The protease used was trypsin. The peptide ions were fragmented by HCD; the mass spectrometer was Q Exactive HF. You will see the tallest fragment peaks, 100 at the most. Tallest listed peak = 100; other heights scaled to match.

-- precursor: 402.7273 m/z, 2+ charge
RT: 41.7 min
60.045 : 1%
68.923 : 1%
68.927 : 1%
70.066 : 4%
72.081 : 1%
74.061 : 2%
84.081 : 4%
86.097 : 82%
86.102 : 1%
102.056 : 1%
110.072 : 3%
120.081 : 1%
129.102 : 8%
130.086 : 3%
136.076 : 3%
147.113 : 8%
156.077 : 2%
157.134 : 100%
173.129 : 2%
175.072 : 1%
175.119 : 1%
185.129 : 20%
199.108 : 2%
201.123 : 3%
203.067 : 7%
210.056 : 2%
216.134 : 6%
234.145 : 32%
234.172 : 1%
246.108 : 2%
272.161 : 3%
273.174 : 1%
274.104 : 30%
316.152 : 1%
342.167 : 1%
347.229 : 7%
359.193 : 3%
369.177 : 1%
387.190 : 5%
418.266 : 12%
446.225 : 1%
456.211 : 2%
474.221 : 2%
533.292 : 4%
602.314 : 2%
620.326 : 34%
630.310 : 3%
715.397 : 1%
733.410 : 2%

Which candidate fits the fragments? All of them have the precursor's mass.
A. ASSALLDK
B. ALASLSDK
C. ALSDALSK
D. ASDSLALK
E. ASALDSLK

Selected: C, ALSDALSK. The counts of b and y ions that match are 3 for A, 4 for B, 10 for C, 4 for D and 3 for E.

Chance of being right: 0.99
Fragment matches: 157.134: a2, 86.097: Imm-L/I, 620.326: y6, 234.145: y2, 274.104: SDA internal, 185.129: b2, 418.266: y4, 129.102: y1-H2O, 147.113: y1, 203.067: SD internal, 347.229: y3, 216.134: y2-H2O, 387.190: b4, 84.081: Imm-K-NH3, 533.292: y5, 201.123: y4-NH3++, 130.086: y1-NH3, 359.193: a4, 272.161: b3, 602.314: y6-H2O, 733.410: y7, 316.152: LSD internal, 60.045: Imm-S, 715.397: y7-H2O, 175.072: SD-CO internal, 369.177: b4-H2O